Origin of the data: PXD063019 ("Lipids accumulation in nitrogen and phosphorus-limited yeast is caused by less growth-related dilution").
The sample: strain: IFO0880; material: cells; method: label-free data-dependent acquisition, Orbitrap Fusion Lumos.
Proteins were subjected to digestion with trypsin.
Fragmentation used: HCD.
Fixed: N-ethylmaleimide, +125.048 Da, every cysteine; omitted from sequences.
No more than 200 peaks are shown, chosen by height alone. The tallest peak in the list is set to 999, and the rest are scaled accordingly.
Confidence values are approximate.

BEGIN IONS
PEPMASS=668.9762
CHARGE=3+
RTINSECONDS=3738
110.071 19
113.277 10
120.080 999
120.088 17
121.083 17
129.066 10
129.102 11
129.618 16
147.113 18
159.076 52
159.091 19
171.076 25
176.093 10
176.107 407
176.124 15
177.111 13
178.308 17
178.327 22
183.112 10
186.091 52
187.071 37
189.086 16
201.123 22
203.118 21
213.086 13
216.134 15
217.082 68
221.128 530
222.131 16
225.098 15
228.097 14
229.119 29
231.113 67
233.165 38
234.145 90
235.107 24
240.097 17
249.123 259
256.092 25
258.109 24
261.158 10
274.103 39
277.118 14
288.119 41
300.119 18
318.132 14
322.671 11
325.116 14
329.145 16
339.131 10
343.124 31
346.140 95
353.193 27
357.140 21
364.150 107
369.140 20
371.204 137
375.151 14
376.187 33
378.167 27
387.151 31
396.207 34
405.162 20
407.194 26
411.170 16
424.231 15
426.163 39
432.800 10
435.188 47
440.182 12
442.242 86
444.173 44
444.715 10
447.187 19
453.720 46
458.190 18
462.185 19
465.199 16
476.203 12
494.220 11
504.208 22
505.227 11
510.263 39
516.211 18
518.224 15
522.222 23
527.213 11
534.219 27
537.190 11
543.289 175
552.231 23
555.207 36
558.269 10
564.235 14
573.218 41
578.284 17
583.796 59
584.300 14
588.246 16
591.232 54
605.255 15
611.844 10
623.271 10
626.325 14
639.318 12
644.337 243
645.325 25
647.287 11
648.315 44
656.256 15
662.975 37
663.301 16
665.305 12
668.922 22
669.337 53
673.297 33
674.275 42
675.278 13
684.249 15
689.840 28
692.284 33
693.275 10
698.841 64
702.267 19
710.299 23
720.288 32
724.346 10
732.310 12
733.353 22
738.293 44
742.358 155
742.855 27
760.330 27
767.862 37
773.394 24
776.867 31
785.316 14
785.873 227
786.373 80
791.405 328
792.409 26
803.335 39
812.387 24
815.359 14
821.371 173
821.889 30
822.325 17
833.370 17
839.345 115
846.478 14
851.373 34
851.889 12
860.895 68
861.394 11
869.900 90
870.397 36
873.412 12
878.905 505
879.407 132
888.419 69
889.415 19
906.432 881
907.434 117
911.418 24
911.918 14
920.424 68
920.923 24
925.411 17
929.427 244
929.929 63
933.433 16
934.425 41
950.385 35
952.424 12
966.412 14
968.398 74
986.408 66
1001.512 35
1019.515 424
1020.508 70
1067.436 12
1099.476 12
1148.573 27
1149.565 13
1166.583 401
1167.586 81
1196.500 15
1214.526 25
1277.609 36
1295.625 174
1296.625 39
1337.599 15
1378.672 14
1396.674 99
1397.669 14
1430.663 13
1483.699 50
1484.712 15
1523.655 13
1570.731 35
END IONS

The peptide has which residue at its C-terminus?
Lysine, symbol K.

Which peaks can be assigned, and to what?
imm(H) = 110.071, imm(F) = 120.080, imm(F)+i = 121.083, y1-H2O = 129.102, y1 = 147.113, int AS = 159.076, int ST-H2O = 171.076, int DA = 187.071, int ST = 189.086, int ID-CO = 201.123, y2-H2O = 216.134, int TD = 217.082, a2 = 221.128, a2+i = 222.131, int HS = 225.098, int ID = 229.119, b2-H2O = 231.113, int FI-CO = 233.165, y2 = 234.145, b2 = 249.123, int DAS-H2O = 256.092, int FI = 261.158, int DAS = 274.103, int EF = 277.118, int TDA = 288.119, int STE-H2O = 300.119, int STE = 318.132, y6^2 = 322.671, b3-H2O = 346.140, y3-H2O = 353.193, b3 = 364.150, y3 = 371.204, int TDAS = 375.151, int FID = 376.187, int TEF = 378.167, y7^2 = 396.207, int SSTE = 405.162, a4 = 407.194, y4-H2O = 424.231, b4 = 435.188, y4 = 442.242, y8-H2O^2 = 444.715, y8^2 = 453.720, int STEF = 465.199, b5-H2O = 504.208, int EFID = 505.227, y9^2 = 510.263, b5 = 522.222, y5 = 543.289, y10^2 = 583.796, y10^2+i = 584.300, y6-H2O = 626.325, y11-H2O^2 = 639.318, y6 = 644.337, y11^2 = 648.315, prec-H2O^3 = 662.975, prec-NH3^3 = 663.301, y12-H2O^2 = 689.840, b7-H2O = 692.284, y12^2 = 698.841, b7 = 710.299, y13-H2O^2 = 733.353, y13^2 = 742.358, y13^2+i = 742.855, y7-H2O = 773.394, y14-H2O^2 = 776.867, y14^2 = 785.873, y14^2+i = 786.373, y7 = 791.405, y7+i = 792.409, y15-H2O^2 = 812.387, b8 = 839.345, y16-H2O^2 = 869.900, y16-H2O^2+i = 870.397, y16^2 = 878.905, y16^2+i = 879.407, y8-H2O = 888.419, y8-H2O+i = 889.415, y8 = 906.432, y8+i = 907.434, y17-H2O^2 = 920.424, y17-H2O^2+i = 920.923, y17^2 = 929.427, y17^2+i = 929.929, b9-H2O = 968.398, b9 = 986.408, y9-H2O = 1001.512, y9 = 1019.515, y10-H2O = 1148.573, y10 = 1166.583, y10+i = 1167.586, b11 = 1214.526, y11-H2O = 1277.609, y11 = 1295.625, y11+i = 1296.625, y12-H2O = 1378.672, y12 = 1396.674, y12+i = 1397.669, y13 = 1483.699, y13+i = 1484.712, y14 = 1570.731

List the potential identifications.
FTDASSTEFIDFTTAHSK [secure]

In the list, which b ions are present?
b2, b3, b4, b5, b7, b8, b9 and b11.

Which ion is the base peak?
m/z 120.080: imm(F), the immonium ion of phenylalanine.